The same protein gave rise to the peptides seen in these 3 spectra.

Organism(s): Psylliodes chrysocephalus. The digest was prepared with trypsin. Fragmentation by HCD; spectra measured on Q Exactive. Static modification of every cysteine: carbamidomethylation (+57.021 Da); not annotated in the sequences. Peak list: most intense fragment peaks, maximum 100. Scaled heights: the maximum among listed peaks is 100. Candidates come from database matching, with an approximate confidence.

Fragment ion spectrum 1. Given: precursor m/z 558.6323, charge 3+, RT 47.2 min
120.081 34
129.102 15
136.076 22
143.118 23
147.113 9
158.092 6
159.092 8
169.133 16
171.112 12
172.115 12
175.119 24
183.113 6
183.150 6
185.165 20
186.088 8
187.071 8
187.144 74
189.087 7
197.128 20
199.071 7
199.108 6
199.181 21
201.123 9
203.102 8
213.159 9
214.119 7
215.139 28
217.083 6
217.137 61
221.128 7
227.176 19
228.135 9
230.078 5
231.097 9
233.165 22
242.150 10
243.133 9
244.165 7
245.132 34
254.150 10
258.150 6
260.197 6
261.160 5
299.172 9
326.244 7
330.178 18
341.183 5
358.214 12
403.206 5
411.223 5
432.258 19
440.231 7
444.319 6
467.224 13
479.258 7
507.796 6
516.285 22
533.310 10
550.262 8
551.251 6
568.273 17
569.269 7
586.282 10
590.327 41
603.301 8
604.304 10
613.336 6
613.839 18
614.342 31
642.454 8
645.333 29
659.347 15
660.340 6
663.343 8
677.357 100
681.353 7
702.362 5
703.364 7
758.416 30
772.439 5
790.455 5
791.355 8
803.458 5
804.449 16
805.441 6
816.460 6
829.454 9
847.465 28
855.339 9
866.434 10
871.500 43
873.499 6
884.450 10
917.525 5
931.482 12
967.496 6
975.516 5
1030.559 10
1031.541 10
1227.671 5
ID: EGLNATIQGISGTGSLR (prob. 99%)
Ions assigned: [(677.36, "y7+"), (590.33, "y6+"), (847.47, "y9+"), (175.12, "y1+"), (516.29, "y5-NH3+"), (432.26, "y4+"), (330.18, "y7-H2O++"), (568.27, "b6-H2O+"), (659.35, "y7-H2O+"), (467.22, "b5-H2O+"), (358.21, "y3-NH3+"), (866.43, "b9-H2O+"), (884.45, "b9+"), (586.28, "b6+"), (533.31, "y5+"), (299.17, "int LNA"), (829.45, "y9-H2O+"), (187.07, "b2+"), (681.35, "b7-H2O+"), (479.26, "y10-H2O++"), (258.15, "y5-H2O++"), (660.34, "y7-NH3+"), (158.09, "y1-NH3+"), (975.52, "y10+"), (772.44, "y8-H2O+"), (790.46, "y8+")]

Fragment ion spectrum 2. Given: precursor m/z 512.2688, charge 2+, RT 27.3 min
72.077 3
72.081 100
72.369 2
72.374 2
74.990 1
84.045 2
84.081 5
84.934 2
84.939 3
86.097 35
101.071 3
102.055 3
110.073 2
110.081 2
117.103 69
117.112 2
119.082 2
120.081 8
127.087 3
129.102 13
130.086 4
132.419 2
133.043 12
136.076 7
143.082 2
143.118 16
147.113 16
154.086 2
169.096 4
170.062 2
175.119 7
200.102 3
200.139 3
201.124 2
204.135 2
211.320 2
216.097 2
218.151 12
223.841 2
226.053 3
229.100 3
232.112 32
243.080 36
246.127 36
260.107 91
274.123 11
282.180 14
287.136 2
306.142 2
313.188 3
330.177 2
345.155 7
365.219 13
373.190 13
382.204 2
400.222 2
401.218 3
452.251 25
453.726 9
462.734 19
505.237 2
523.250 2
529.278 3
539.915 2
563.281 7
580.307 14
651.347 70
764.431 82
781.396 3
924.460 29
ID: VCLAQSFAK (prob. 99%)
Ions assigned: [(72.08, "Imm-V"), (260.11, "b2+"), (764.43, "y7+"), (651.35, "y6+"), (246.13, "int CL-CO"), (86.10, "Imm-L/I"), (232.11, "a2+"), (924.46, "y8+"), (452.25, "y4+"), (462.73, "y8++"), (147.11, "y1+"), (580.31, "y5+"), (373.19, "b3+"), (129.10, "y1-H2O+"), (365.22, "y3+"), (133.04, "Imm-C(cam)"), (218.15, "y2+"), (274.12, "int CL"), (453.73, "y8-H2O++"), (120.08, "Imm-F"), (563.28, "y5-NH3+"), (84.08, "Imm-K-NH3"), (130.09, "y1-NH3+"), (200.14, "y2-H2O+"), (313.19, "int LAQ"), (101.07, "Imm-Q"), (200.10, "int AQ"), (400.22, "int LAQS"), (201.12, "y2-NH3+"), (287.14, "int AQS"), (84.05, "Imm-Q-NH3"), (216.10, "int QS")]

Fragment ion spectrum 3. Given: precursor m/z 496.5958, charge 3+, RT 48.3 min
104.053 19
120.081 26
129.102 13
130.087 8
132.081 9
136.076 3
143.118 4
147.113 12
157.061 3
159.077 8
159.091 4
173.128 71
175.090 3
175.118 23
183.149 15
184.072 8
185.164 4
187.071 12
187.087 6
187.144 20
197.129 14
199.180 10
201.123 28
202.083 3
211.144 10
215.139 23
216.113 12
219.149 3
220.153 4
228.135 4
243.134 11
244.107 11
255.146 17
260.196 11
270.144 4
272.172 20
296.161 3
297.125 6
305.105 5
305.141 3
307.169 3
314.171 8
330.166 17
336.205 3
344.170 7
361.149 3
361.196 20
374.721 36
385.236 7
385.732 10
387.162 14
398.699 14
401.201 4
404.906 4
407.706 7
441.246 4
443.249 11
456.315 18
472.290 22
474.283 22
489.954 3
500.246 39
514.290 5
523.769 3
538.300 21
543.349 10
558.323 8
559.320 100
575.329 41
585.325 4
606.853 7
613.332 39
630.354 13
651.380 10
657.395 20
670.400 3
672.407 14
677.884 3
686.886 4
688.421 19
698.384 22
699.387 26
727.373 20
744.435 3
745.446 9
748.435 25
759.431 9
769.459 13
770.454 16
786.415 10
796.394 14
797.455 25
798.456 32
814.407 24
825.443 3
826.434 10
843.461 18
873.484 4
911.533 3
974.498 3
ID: SIELAMGENSPVLK (prob. 99%)
Ions assigned: [(173.13, "a2+"), (201.12, "b2+"), (657.40, "y6+"), (104.05, "Imm-M"), (843.46, "y8+"), (456.32, "y4+"), (330.17, "b3+"), (129.10, "y1-H2O+"), (147.11, "y1+"), (260.20, "y2+"), (443.25, "b4+"), (543.35, "y5+"), (826.43, "y8-NH3+"), (130.09, "y1-NH3+"), (514.29, "b5+"), (220.15, "y4-NH3++"), (825.44, "y8-H2O+"), (974.50, "y9+")]
Another precursor seems to contribute: RDDLLNSLSSIPR, charge 3, m/z 495.94; its peaks: y1+ 175.12, y2+ 272.17, b3+ 387.16, y4+ 472.29, b4+ 500.25, y5+ 559.32, b5+ 613.33, y6+ 672.41, b6+ 727.37, b7+ 814.41, y8+ 873.48

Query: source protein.
Aspartate aminotransferase (PSYICH_LOCUS13423, A0A9P0D3T5).

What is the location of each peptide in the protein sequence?
SIELAMGENSPVLK (103-116), EGLNATIQGISGTGSLR (117-133), VCLAQSFAK (265-273).

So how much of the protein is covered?
40 out of 424 residues (9%).